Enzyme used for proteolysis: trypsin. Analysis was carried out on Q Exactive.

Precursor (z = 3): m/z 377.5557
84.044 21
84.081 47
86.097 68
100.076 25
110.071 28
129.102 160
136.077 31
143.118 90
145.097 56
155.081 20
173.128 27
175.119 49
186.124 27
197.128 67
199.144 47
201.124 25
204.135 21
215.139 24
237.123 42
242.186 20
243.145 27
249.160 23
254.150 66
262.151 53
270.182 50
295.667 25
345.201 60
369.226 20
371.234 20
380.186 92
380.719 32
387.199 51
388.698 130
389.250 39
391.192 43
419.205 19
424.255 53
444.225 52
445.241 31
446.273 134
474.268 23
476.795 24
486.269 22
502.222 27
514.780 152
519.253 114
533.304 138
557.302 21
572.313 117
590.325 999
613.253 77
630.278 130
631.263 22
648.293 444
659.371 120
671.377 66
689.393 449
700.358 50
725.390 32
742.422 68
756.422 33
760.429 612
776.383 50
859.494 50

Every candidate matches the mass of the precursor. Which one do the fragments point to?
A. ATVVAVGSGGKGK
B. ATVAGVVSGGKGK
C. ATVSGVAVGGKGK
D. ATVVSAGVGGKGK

A, which is ATVVAVGSGGKGK. The counts of b and y ions that match are 12 for A, 6 for B, 5 for C and 8 for D.

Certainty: 0.99
Annotated peaks: 590.33 [y(7)]; 760.43 [y(9)]; 689.39 [y(8)]; 129.10 [y(1)-H2O]; 533.30 [y(6)]; 446.27 [y(5)]; 572.31 [y(7)-H2O]; 254.15 [b(3)-H2O]; 671.38 [y(8)-H2O]; 345.20 [y(8)++]; 145.10 [a(2)]; 424.26 [b(5)-H2O]; 859.49 [y(10)]; 270.18 [internal-VVA]; 199.14 [internal-VV]; 84.08 [Imm-K-NH3]; 389.25 [y(4)]; 380.72 [y(9)++]; 173.13 [internal-TV-CO]; 186.12 [y(2)-H2O]; 243.15 [internal-GGK]; 201.12 [internal-TV]; 295.67 [y(7)++]; 204.14 [y(2)]; 155.08 [b(2)-H2O]; 371.23 [b(4)]